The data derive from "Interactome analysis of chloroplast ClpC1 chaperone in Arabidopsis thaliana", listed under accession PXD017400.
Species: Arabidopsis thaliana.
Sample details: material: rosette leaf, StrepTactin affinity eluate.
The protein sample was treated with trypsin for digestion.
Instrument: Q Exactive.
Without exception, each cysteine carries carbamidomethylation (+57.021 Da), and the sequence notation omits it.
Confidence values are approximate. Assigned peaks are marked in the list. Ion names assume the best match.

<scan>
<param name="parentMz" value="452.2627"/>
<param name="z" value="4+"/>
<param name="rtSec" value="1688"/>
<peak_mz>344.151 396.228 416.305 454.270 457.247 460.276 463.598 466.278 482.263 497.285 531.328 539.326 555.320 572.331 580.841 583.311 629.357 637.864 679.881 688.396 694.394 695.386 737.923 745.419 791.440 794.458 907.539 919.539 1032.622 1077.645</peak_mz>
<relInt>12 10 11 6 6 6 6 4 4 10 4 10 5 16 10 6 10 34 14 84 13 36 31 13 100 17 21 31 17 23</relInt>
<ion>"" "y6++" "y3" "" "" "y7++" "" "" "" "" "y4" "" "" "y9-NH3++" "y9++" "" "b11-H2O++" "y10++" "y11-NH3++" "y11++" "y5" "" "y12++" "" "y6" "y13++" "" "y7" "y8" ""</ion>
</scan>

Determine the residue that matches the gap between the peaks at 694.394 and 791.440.
The residue matching the gap of 97.046 is proline (P), residue mass 97.053.

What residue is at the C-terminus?
Arginine [R].

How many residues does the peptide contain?
Residue count: 15.

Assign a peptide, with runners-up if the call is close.
AFLVTNQLKPYDKLR, probability 0.99

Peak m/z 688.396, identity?
The ion y11++ accounts for m/z 688.396: the last 11 residues (TNQLKPYDKLR), charge 2+.

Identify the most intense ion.
m/z 791.440 represents y6, namely the last 6 residues (PYDKLR), charge 1+.